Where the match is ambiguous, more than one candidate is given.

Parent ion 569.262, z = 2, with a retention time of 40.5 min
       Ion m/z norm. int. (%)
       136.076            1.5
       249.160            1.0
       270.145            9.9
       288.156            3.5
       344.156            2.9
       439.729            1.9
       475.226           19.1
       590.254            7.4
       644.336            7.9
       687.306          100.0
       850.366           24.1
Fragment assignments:
mz,ion
136.08,imm Y
270.15,b3-H2O
288.16,b3
344.16,y7^2+
475.23,y5
590.25,y6
687.31,y7
850.37,y8
Assignment: SSLYPDGEGGR [0.90]
Modified residues: none; Matched intensity: 94%; Backbone bonds with an ion: 4 of 10; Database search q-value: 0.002; Source protein: Collagen alpha-1(XII) chain (COL12A1, Q99715); Protein positions: 1824-1834; Protein's organism: Homo sapiens; Specificity: one end was not made by the enzyme; Residues the ladder does not order: S1-L3, G7-R11

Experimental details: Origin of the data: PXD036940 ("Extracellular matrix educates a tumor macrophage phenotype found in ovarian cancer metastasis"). The sample was obtained from Homo sapiens. Recorded for this sample: clinical group: ovarian cancer metastasis; extract: ECM enrichment, urea solubilization, trypsin digest. The proteins underwent trypsin digestion. Instrument for these spectra: Q Exactive.